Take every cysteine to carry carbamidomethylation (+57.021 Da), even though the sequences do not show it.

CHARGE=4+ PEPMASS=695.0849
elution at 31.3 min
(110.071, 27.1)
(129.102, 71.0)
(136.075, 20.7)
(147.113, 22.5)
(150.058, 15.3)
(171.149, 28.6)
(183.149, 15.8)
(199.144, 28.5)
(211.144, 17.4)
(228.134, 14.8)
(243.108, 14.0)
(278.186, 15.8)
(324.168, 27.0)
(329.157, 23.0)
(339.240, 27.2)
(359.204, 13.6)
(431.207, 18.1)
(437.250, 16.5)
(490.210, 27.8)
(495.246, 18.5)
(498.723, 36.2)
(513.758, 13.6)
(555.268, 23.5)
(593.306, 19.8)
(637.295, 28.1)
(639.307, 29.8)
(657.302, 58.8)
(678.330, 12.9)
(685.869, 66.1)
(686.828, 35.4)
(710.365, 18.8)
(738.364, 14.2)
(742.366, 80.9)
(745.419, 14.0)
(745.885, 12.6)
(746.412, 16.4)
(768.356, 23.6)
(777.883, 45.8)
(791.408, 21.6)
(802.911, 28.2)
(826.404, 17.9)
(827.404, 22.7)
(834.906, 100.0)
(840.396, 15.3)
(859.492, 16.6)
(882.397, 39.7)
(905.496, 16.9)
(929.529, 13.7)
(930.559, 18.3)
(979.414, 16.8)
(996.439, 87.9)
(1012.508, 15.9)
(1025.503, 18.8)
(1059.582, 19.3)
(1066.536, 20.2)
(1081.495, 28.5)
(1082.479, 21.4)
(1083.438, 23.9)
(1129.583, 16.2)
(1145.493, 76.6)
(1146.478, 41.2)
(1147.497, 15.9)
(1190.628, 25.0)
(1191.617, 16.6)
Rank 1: SVHLSDENNLNAPIKPFEDPEHM(ox)K
Certainty: 0.99
Could also be: none
Molecular formula: C120H185N33O41S
Calculated mass: 2776.3126 Da
Precursor mass error: -0.8 ppm
Matched intensity: 61%
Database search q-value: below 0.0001
Measured neutral mass: 2776.310 Da
Fragment matches: 110.071: Imm-H; 129.102: y1-H2O; 147.113: y1; 183.149: int(PI-CO); 211.144: int(PI); 228.134: int(NL); 324.168: b3; 329.157: y5^2; 339.240: int(PIK); 431.207: y3; 437.250: b4; 490.210: b9-NH3^2; 495.246: y12^3; 498.723: b9^2; 555.268: b10^2; 593.306: y5-CH4SO; 637.295: y10^2; 639.307: b6; 657.302: y5; 710.365: y12-CH4SO^2; 742.366: y12^2; 745.885: y13-CH4SO^2; 768.356: b7; 777.883: y13^2; 802.911: y14-CH4SO^2; 834.906: y14^2; 882.397: b8; 979.414: b9-NH3; 996.439: b9; 1081.495: y9-CH4SO; 1145.493: y9

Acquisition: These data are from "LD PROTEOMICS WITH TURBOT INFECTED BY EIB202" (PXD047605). Origin (species): Scophthalmus maximus. Recorded for this sample: material: liver lipid droplets; time: 48 hours post-injection; treatment: PBS injection (control). Enzymatic digestion was performed using trypsin. Which instrument and fragmentation? Q Exactive HF and HCD.